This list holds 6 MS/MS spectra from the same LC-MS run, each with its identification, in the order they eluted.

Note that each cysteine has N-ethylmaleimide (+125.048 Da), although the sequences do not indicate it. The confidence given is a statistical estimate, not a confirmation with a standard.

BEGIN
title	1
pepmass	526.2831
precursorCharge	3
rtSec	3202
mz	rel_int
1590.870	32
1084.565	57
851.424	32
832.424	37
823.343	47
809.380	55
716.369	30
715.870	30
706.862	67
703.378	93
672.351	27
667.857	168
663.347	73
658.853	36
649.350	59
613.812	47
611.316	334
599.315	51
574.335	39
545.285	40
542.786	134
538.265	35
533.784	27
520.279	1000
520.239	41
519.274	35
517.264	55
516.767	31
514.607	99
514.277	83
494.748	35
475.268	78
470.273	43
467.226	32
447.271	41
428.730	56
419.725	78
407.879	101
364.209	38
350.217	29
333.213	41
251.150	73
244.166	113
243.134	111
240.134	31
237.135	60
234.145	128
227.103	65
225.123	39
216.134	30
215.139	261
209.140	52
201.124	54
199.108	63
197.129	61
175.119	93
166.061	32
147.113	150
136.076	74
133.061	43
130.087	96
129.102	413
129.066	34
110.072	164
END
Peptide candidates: {"ELIHVEEKEHVSK": "almost certain"}
Matched intensity: 76%
Neutral mass: 1575.827 Da
Annotation: imm H = 110.072; y1-18 = 129.102; y1-17 = 130.087; y1 = 147.113; internal HV-28 = 209.140; a2 = 215.139; y2-18 = 216.134; b2-18 = 225.123; y2 = 234.145; internal HV = 237.135; b2 = 243.134; internal IH = 251.150; y3 = 333.213; internal IHV = 350.217; y6^2+ = 364.209; y10^3+ = 407.879; y7-18^2+ = 419.725; y7^2+ = 428.730; y4 = 470.273; b4-18 = 475.268; precursor-18^3+ = 520.279; y9-18^2+ = 533.784; y9^2+ = 542.786; b9-18^2+ = 545.285; b5-18 = 574.335; y5 = 599.315; y10^2+ = 611.316; b10-18^2+ = 613.812; y11-18^2+ = 658.853; b11-18^2+ = 663.347; y11^2+ = 667.857; b11^2+ = 672.351; b6-18 = 703.378; b12-18^2+ = 706.862; b12^2+ = 715.870; b12^2+ isotope = 716.369; b7-18 = 832.424; y9 = 1084.565

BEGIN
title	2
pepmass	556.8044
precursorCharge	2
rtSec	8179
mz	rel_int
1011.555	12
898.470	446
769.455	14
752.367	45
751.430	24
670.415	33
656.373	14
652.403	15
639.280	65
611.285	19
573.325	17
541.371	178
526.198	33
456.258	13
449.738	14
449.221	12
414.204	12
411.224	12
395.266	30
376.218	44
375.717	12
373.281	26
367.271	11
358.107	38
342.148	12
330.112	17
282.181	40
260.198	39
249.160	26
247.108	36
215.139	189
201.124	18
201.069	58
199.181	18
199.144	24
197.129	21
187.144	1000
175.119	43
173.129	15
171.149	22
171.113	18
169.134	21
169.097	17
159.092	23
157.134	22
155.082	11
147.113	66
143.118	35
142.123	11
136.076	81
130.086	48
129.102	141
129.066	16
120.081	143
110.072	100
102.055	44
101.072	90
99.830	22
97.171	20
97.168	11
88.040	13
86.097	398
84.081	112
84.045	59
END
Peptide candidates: {"TICEPALLK": "almost certain"}
Matched intensity: 72%
Neutral mass: 1111.594 Da
Annotation: imm E-18 = 84.045; imm K-17 = 84.081; imm L/I = 86.097; imm E = 102.055; y1-18 = 129.102; y1-17 = 130.086; y1 = 147.113; internal PA = 169.097; a2 = 187.144; b2-18 = 197.129; b2 = 215.139; y2 = 260.198; internal PAL = 282.181; internal CE-28 = 330.112; internal IC = 342.148; internal CE = 358.107; y3 = 373.281; internal PALL = 395.266; internal EPAL = 411.224; y7^2+ = 449.738; internal CEPA = 526.198; y5 = 541.371; y6-18 = 652.403; y6 = 670.415; y7 = 898.470; y8 = 1011.555

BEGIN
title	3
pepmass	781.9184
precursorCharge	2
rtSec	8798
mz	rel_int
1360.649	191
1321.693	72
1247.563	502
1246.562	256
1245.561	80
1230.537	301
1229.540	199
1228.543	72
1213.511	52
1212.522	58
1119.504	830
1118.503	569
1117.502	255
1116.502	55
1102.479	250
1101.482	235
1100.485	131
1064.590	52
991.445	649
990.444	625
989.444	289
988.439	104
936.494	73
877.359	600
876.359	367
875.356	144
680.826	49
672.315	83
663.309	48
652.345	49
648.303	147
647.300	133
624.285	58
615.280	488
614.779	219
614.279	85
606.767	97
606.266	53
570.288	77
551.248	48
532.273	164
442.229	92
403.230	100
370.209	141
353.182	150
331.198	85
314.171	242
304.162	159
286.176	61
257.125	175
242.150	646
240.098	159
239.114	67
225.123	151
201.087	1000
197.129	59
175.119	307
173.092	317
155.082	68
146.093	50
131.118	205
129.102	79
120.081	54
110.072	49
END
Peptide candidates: {"LQEQKDSWFLLR": "highly likely"}
Matched intensity: 12%
Neutral mass: 1561.822 Da
Annotation: imm F = 120.081; y1 = 175.119; b2-17 = 225.123; b2 = 242.150; b3-18 = 353.182; y10-18^2+ = 652.345; y7 = 936.494; y8 = 1064.590; y10 = 1321.693

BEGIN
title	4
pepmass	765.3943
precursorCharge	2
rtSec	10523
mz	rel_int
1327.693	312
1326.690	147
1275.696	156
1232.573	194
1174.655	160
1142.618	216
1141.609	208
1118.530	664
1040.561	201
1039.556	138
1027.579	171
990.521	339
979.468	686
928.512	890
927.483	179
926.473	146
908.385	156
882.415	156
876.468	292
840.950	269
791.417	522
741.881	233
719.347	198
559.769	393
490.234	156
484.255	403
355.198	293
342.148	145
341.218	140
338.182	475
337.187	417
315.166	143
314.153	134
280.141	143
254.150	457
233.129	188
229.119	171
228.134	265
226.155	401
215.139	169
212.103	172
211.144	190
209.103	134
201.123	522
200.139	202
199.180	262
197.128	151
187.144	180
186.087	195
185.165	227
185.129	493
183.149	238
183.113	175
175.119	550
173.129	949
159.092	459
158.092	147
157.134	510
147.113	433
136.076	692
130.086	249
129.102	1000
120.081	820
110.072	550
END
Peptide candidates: {"AILNPLCQVDYR": "almost certain"}
Matched intensity: 21%
Neutral mass: 1528.774 Da
Annotation: imm Y = 136.076; a2 = 157.134; y1-17 = 158.092; y1 = 175.119; b2 = 185.129; y2 = 338.182; internal ILN = 341.218; y8^2+ = 559.769; y6 = 908.385; y8 = 1118.530; y9 = 1232.573

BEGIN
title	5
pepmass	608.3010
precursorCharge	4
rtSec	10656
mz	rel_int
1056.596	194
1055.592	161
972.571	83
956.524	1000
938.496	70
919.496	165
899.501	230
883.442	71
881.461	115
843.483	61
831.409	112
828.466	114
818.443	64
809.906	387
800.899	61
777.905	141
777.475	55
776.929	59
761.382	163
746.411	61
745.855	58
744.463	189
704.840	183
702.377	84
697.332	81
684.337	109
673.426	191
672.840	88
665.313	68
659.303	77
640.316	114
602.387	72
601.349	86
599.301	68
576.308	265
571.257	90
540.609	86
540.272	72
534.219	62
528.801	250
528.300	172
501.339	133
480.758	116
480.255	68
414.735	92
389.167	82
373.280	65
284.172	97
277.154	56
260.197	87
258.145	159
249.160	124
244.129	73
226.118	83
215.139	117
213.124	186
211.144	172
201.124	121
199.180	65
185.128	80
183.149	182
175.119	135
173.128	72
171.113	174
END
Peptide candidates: {"ISSDVYFPLEGFDM(+15.99)RPYIHK": "highly likely"}
Matched intensity: 22%
Neutral mass: 2429.175 Da
Annotation: a2 = 173.128; b2 = 201.124; y2 = 284.172; y7^2+ = 480.758; y13^3+ = 540.272; y13^3+ isotope = 540.609; y10^2+ = 640.316; b6 = 665.313; y11-64^2+ = 672.840; y11^2+ = 704.840; y12^2+ = 761.382; y13-64^2+ = 777.905; y13-18^2+ = 800.899; y13^2+ = 809.906; y14^2+ = 883.442
Likely interfering peptide: SAVGGCLGAILK (2+), giving b3 = 258.145; y2 = 260.197; y3 = 373.280; y5 = 501.339; y8 = 899.501; y9 = 956.524; y10 = 1055.592

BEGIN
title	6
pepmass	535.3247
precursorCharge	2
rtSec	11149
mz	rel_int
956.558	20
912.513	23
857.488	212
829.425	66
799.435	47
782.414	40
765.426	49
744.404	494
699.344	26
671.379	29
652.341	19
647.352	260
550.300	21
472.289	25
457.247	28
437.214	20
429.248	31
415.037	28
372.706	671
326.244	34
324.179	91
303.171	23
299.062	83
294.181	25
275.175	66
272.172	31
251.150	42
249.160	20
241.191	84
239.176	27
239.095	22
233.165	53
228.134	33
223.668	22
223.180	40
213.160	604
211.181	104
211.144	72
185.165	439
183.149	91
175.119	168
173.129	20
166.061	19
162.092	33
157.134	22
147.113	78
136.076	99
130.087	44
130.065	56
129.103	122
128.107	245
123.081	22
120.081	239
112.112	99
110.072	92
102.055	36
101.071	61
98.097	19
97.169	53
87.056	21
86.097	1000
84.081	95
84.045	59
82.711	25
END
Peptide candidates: {"IVLPPIFDR": "almost certain"}
Matched intensity: 65%
Neutral mass: 1068.635 Da
Annotation: imm L/I = 86.097; imm F = 120.081; y1 = 175.119; internal LP-28 = 183.149; a2 = 185.165; internal LP = 211.144; b2 = 213.160; y5^2+ = 324.179; b3 = 326.244; y6^2+ = 372.706; y7^2+ = 429.248; y3 = 437.214; y4 = 550.300; y5 = 647.352; y6 = 744.404; y7 = 857.488; y8 = 956.558

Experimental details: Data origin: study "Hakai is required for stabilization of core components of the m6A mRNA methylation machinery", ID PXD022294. Sampled organism(s): Drosophila melanogaster. Digestion protease: trypsin. Instrument: Q Exactive Plus; fragmentation: HCD.